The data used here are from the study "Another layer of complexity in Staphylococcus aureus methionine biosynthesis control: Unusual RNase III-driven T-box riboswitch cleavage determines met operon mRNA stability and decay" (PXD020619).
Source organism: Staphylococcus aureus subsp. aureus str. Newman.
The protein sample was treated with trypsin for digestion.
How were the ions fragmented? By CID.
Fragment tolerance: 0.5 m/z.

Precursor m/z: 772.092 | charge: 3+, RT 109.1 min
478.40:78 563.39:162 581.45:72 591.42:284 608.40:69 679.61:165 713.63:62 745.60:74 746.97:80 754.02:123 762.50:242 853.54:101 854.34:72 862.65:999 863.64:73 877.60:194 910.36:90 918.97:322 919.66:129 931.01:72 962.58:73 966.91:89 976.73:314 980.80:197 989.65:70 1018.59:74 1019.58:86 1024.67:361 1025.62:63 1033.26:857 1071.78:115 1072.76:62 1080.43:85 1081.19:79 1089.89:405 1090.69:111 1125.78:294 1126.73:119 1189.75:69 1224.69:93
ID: K[Label:13C(6)15N(2)]IIDIPSDVTVTFDGNHVTVK[Label:13C(6)15N(2)] (very high, 99%)
PTMs: a heavy SILAC label on K1 and a heavy SILAC label on K21 | Molecular formula: C91[13C]12H168N22[15N]4O33 | Calculated monoisotopic mass: 2313.2551 Da | Intensity explained: 78% | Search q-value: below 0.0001 | Organism: Staphylococcus aureus | Observed mass: 2313.254 Da
Matched peaks:
mz,ion
478.40,b4
563.39,y10++
591.42,y5 or b5
762.50,y7
853.54,b16-H2O++ or y16-H2O++
862.65,y16++ or b16++
877.60,y8
918.97,y17++
931.01,b17++
976.73,y18++
980.80,b18++
989.65,b9
1024.67,y9
1025.62,y9 isotope
1033.26,y19++
1071.78,b20-H2O++
1080.43,b20++ or y20-H2O++
1089.89,y20++
1125.78,y10
1126.73,y10 isotope
1189.75,b11
1224.69,y11